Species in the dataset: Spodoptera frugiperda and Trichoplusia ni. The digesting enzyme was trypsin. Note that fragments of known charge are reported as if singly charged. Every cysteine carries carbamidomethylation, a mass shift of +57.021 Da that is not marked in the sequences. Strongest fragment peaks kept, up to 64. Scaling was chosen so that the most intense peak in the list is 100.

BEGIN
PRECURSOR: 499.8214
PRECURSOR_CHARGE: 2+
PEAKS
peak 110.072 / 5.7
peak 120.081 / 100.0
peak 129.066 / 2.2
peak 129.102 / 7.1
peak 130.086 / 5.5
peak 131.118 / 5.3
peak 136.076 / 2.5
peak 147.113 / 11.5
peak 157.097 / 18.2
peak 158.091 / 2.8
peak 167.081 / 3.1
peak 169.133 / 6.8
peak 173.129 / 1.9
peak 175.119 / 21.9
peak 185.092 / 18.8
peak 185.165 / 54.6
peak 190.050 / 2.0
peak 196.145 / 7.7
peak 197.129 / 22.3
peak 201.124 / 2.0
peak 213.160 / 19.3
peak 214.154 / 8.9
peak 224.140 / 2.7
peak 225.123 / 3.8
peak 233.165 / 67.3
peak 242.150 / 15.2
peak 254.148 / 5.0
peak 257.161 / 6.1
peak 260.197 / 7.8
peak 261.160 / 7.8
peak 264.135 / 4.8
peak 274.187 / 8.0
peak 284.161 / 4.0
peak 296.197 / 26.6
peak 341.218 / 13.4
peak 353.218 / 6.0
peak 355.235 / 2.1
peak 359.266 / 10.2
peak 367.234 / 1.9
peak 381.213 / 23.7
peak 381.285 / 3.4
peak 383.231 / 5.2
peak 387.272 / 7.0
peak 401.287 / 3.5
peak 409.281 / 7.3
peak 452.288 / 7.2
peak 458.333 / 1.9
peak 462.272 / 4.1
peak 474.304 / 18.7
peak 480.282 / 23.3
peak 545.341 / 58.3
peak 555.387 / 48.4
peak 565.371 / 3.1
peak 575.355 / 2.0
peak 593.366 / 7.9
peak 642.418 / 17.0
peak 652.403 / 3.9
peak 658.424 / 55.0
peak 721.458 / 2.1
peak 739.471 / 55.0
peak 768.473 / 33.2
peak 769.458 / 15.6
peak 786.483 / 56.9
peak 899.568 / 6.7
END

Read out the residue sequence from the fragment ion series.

Precursor m/z 499.8214, charge 2+, neutral mass 997.628 Da.

Beginning at water plus a proton (19.018), read the y ions from the C-terminus:
y1 175.119: +156.101 = R
y2 274.187: +99.068 = V
y3 387.272: +113.085 = L/I
y4 474.304: +87.032 = S
y5 545.341: +71.037 = A
y6 658.424: +113.083 = L/I
y7 786.483: +128.059 = Q
y8 899.568: +113.085 = L/I
Interval from the last y ion to the full peptide (MH+): 99.07 = V

With a proton (1.007) as the starting point, the b ladder from the N-terminus reads:
b2 213.160: +212.153 = tentatively L/I + V, order unknown
b3 341.218: +128.058 = Q

The peptide matched here is VLQIASIVR; its mass is calculated as 997.628 Da. The masses do not tell L from I, so that choice is not read from the ladders.

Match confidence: 0.99
Marked peaks:
y1: 175.12
y2: 274.19
y3: 387.27
y4: 474.30
y5: 545.34
y6: 658.42
y7: 786.48
y8: 899.57
b2: 213.16
b3: 341.22
y1-NH3: 158.09
y2-NH3: 257.16
y7-H2O: 768.47
y7-NH3: 769.46
a2: 185.17
int LQI: 355.24